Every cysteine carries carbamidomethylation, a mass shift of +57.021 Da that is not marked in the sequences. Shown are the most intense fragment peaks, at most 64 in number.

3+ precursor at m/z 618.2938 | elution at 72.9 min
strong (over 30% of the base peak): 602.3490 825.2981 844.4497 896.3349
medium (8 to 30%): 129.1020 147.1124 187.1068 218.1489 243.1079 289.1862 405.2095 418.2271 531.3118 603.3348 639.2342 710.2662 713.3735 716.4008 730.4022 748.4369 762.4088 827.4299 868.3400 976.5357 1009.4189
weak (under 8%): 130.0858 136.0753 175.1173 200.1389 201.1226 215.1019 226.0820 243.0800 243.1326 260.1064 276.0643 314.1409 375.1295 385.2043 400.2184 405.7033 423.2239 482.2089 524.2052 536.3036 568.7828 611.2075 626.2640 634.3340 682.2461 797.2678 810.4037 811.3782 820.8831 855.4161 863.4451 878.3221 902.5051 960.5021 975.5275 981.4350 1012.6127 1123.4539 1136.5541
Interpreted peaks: 129.1020 y1-18, 130.0858 y1-17, 147.1124 y1, 187.1068 a2, 200.1389 y2-18, 201.1226 y2-17, 215.1019 b2, 218.1489 y2, 243.1079 internal NQ, 243.1326 internal IE, 289.1862 y3, 385.2043 internal AIEA, 400.2184 y4-18, 418.2271 y4, 524.2052 b5, 531.3118 y5, 602.3490 y6, 626.2640 b12^2, 639.2342 b6, 710.2662 b7, 713.3735 y7-17, 730.4022 y7, 811.3782 y16-17^2, 825.2981 b8, 827.4299 y8-17, 844.4497 y8, 868.3400 a9, 878.3221 b9-18, 896.3349 b9, 1009.4189 b10, 1123.4539 b11
Top hit: DVDGHDADAINQAIEAAK [0.99]
Molecular formula: C76H121N23O31; Calculated mass: 1851.8599 Da; Mass error: -0.2 ppm; Intensity explained: 70%; Bonds covered: 14 of 17; Protein: Transketolase (tkt, A0A9E4N6I2); Order not fixed by the main ion series: D1-V2, D3-H5

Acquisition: Gill proteins extracted in SDT buffer and digested with trypsin by FASP; 800 ng of peptides separated on a 75 cm C18 column with a 140 min gradient; Q Exactive HF data-dependent top-15 HCD acquisition. Experimental condition: organism: Loripes orbiculatus with symbionts (Candidatus Thiodiazotropha taylori, Shewanella sp.); material: gill tissue; setting: intertidal seagrass sediment. The protease used was trypsin. The peptide ions were fragmented by HCD; the mass spectrometer was Q Exactive HF.